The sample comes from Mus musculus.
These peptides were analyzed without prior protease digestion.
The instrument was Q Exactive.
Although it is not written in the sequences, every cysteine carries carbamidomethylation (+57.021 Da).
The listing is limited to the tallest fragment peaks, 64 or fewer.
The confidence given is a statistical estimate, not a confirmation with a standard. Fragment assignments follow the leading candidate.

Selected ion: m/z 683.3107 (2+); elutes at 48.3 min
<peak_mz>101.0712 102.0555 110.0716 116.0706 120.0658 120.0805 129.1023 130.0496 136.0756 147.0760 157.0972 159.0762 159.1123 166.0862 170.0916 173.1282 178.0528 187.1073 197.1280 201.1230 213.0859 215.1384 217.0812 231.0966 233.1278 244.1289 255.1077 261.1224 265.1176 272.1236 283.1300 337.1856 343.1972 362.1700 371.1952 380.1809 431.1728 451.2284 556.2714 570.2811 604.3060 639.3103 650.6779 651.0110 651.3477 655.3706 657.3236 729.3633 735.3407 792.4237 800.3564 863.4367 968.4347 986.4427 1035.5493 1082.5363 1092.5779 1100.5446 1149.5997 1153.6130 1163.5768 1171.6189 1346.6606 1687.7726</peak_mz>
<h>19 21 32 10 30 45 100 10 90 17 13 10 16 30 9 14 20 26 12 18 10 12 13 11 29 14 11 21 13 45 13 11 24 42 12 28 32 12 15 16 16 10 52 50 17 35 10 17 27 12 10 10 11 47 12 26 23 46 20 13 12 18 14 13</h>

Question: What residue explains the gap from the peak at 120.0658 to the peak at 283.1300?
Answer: The step is 163.0642; tyrosine (Y) has residue mass 163.0633 and matches it.

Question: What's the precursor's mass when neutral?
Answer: Taking the proton mass 1.00728 off the m/z and then multiplying by 2 gives 1364.607 Da.

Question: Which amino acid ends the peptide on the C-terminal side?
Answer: T, threonine.

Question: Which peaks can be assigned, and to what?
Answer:
101.0712 → imm Q
102.0555 → y1-H2O
120.0658 → y1
129.1023 → a2
136.0756 → imm Y
157.0972 → b2
244.1289 → a3
265.1176 → y2-H2O
272.1236 → b3
283.1300 → y2
343.1972 → a4
362.1700 → y3-H2O
371.1952 → b4
380.1809 → y3
556.2714 → b6
639.3103 → b7-H2O
657.3236 → b7
968.4347 → b10-H2O
986.4427 → b10

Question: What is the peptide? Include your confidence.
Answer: {"VGDVGQTVDDPYT": 0.99}
Probable second peptide in the scan: GGTGGGSVRIGSGGVF, 2+, precursor 682.85. Ions: y1 166.0862, b9 729.3633, y12 1092.5779, b14 1100.5446, y13 1149.5997